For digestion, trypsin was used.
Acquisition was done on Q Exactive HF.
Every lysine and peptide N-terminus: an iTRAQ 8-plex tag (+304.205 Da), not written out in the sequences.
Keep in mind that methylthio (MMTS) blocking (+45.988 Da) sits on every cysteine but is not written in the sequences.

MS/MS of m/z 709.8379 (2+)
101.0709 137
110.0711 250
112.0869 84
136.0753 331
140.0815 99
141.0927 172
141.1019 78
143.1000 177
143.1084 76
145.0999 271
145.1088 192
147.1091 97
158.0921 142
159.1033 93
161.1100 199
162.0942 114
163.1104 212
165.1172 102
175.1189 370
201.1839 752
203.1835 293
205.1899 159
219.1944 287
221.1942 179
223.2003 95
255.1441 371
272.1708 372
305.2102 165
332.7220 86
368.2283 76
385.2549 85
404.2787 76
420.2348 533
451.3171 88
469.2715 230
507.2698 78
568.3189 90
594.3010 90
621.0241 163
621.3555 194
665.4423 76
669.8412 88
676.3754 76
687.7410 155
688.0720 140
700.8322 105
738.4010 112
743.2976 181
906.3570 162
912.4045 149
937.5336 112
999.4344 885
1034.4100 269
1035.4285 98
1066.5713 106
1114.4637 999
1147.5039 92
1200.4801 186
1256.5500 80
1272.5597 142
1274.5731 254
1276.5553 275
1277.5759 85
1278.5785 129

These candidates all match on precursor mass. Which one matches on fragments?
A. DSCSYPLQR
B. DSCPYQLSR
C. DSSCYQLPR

DSSCYQLPR (C).

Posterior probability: 99%
Fragment matches: {"immonium Q": 101.0709, "immonium R-NH3": 112.0869, "immonium Y": 136.0753, "y1-NH3": 158.0921, "y1": 175.1189, "y2-NH3": 255.1441, "y2": 272.1708, "intact tag": 305.2102, "y3-NH3": 368.2283, "y3": 385.2549, "b1": 420.2348, "b2": 507.2698, "b3": 594.3010, "y5": 676.3754, "p-H2O^2": 700.8322, "b4": 743.2976, "b5": 906.3570, "y7": 912.4045, "y8": 999.4344, "b6": 1034.4100, "b7": 1147.5039}